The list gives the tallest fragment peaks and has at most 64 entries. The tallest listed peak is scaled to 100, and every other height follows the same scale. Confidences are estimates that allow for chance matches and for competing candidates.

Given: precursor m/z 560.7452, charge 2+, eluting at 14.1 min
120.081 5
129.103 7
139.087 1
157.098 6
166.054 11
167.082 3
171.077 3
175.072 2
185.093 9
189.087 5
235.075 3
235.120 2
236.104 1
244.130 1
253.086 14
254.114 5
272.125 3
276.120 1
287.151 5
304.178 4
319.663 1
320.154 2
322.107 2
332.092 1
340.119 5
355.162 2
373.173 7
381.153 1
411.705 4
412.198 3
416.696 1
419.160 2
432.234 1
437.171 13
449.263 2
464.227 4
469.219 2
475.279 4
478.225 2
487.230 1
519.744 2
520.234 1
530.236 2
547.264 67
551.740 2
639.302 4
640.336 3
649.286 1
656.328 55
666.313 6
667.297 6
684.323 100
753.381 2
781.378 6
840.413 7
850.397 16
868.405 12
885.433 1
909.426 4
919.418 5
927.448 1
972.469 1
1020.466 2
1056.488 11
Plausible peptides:
1. FRQDHPSSM[+15.9949] | 0.99
Chemical formula: C46H69N15O16S | Calculated mass: 1119.4767 Da | Mass error: -0.8 ppm | Share of listed intensity explained: 85% | Bonds covered: 7 of 8 | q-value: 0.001 | Source protein: RNA-binding protein EWS (EWSR1, Q01844) | Protein positions: 267-275 | Taxon: Homo sapiens | Order not shown by the fragments: F1-R2
Annotation:
120.081 5 F immonium
129.103 7 ?
139.087 1 ?
157.098 6 int PS-CO
166.054 11 y1
167.082 3 int PS-H2O
171.077 3 ?
175.072 2 int SS
185.093 9 int PS
189.087 5 y2-CH4SO
235.075 3 y2-H2O
235.120 2 int HP
236.104 1 ?
244.130 1 ?
253.086 14 y2
254.114 5 int PSS-H2O
272.125 3 int PSS
276.120 1 y3-CH4SO
287.151 5 b2-NH3
304.178 4 b2
319.663 1 ?
320.154 2 ?
322.107 2 y3-H2O
332.092 1 ?
340.119 5 y3
355.162 2 ?
373.173 7 y4-CH4SO
381.153 1 int QDH
411.705 4 ?
412.198 3 ?
416.696 1 ?
419.160 2 y4-H2O
432.234 1 b3
437.171 13 y4
449.263 2 ?
464.227 4 ?
469.219 2 b8-H2O++
475.279 4 ?
478.225 2 b8++
487.230 1 ?
519.744 2 ?
520.234 1 ?
530.236 2 b4-NH3
547.264 67 b4
551.740 2 precursor-H2O++
639.302 4 ?
640.336 3 ?
649.286 1 ?
656.328 55 a5
666.313 6 b5-H2O
667.297 6 b5-NH3
684.323 100 b5
753.381 2 a6
781.378 6 b6
840.413 7 a7
850.397 16 b7-H2O
868.405 12 b7
885.433 1 ?
909.426 4 y8-CH4SO
919.418 5 ?
927.448 1 ?
972.469 1 ?
1020.466 2 ?
1056.488 11 ?

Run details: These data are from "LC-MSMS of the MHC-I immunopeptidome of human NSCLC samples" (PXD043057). The sample analysed here came from Homo sapiens. Experimental condition: material: lung tumor tissue; clinical group: non-small cell lung carcinoma; extract: MHC class I immunoprecipitation (W6/32), eluted peptides. Was there a digestion step? No, the peptides were measured without protease treatment. The instrument was orbitrap.